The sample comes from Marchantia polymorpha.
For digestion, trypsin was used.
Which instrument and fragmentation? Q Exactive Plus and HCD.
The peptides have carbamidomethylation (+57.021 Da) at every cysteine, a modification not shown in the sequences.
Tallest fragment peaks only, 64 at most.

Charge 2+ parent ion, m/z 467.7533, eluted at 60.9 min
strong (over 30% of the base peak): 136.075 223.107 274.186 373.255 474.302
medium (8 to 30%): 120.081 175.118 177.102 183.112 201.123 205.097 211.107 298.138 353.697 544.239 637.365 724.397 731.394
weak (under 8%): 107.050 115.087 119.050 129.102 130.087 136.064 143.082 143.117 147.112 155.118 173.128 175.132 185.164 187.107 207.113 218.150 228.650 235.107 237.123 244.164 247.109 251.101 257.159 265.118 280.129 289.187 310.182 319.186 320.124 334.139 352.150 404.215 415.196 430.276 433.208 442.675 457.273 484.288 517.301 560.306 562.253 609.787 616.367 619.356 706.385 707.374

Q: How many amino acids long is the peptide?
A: 8 residues in total.

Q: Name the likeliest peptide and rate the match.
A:
1. [Gln->pyro-Glu]-QVSYTVVR, probability 99%

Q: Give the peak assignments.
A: imm. Y = 136.075, internal TV-CO = 173.128, y1+ = 175.118, a2+ = 183.112, internal VS = 187.107, internal TV = 201.123, b2+ = 211.107, internal SY-CO = 223.107, y4-H2O++ = 228.650, internal YT-CO = 237.123, internal YT-H2O = 247.109, internal SY = 251.101, y2-NH3+ = 257.159, internal YT = 265.118, y2+ = 274.186, b3-H2O+ = 280.129, b3+ = 298.138, y5-H2O++ = 310.182, y5++ = 319.186, internal SYT-H2O = 334.139, internal SYT = 352.150, y6-H2O++ = 353.697, y3+ = 373.255, y4-NH3+ = 457.273, y4+ = 474.302, b5-H2O+ = 544.239, b5+ = 562.253, y5-H2O+ = 619.356, y5+ = 637.365, y6-H2O+ = 706.385, y6-NH3+ = 707.374, y6+ = 724.397
Likely also present: GFDVIDAAK [z=2] - y1+ = 147.112, b2+ = 205.097, y2+ = 218.150, y3+ = 289.187, b3+ = 320.124, y4+ = 404.215, y6+ = 616.367, y7+ = 731.394